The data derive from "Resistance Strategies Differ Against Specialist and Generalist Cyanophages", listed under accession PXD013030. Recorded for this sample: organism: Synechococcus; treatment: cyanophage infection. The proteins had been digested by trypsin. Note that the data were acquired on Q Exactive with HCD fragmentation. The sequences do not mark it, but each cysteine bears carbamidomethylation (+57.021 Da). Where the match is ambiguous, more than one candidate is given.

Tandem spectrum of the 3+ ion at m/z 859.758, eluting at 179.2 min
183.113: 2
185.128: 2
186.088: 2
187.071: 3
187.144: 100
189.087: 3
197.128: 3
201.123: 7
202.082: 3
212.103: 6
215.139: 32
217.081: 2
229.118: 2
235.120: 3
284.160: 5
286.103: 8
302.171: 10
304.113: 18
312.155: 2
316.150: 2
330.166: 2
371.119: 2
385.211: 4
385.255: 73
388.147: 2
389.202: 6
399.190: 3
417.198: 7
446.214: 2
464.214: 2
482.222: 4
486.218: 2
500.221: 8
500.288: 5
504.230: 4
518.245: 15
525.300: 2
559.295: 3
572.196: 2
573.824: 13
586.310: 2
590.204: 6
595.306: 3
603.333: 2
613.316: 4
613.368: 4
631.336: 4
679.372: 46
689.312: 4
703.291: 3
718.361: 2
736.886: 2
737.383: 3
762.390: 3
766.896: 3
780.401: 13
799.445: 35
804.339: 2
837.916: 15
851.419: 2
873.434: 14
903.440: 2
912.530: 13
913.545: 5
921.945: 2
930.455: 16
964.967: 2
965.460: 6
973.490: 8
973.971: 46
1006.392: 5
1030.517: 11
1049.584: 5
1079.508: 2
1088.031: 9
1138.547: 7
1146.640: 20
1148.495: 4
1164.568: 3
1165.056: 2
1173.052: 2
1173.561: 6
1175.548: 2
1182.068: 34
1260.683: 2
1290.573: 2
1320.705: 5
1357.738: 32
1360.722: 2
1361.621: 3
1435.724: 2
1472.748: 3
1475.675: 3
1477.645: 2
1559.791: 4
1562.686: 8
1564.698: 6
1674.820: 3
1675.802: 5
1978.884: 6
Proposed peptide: TISTDISNADSDPNPHIWLDPIR
Match confidence: very high, 99%
Could also be: none
Mods: none
Calculated mass: 2576.2507 Da
Backbone bonds with an ion: 18 of 22
Precursor neutral mass: 2576.252 Da
Order not fixed by the main ion series: T1-I2, L19-D20, P21-R23
Labelled peaks:
* 385.255 = y3
* 613.368 = y5
* 799.445 = y6
* 912.530 = y7
* 1049.584 = y8
* 525.300 = y8^2
* 1146.640 = y9
* 573.824 = y9^2
* 1260.683 = y10
* 1357.738 = y11
* 679.372 = y11^2
* 736.886 = y12^2
* 1559.791 = y13
* 780.401 = y13^2
* 1674.820 = y14
* 837.916 = y14^2
* 873.434 = y15^2
* 930.455 = y16^2
* 973.971 = y17^2
* 1030.517 = y18^2
* 1088.031 = y19^2
* 1138.547 = y20^2
* 1182.068 = y21^2
* 215.139 = b2
* 302.171 = b3
* 518.245 = b5
* 718.361 = b7
* 903.440 = b9
* 921.945 = y16-NH3^2
* 964.967 = y17-H2O^2
* 965.460 = y17-NH3^2
* 1079.508 = y19-NH3^2
* 1173.052 = y21-H2O^2
* 1173.561 = y21-NH3^2
* 197.128 = b2-H2O
* 284.160 = b3-H2O
* 385.211 = b4-H2O
* 613.316 = b6-H2O
* 187.144 = a2
* 183.113 = internal IS-H2O
* 186.088 = internal NA
* 187.071 = internal AD
* 189.087 = internal ST
* 201.123 = internal IS
* 202.082 = internal SN
* 212.103 = internal PN
* 217.081 = internal TD
* 229.118 = internal DI
* 235.120 = internal PH
* 286.103 = internal STD-H2O
* 304.113 = internal STD
* 312.155 = internal TDI-H2O
* 316.150 = internal DIS
* 330.166 = internal TDI
* 388.147 = internal SNAD
* 417.198 = internal ISTD
* 446.214 = internal PNPH
* 559.295 = internal PNPHI
* 762.390 = internal PHIWLD
* 737.383 = y12^2+i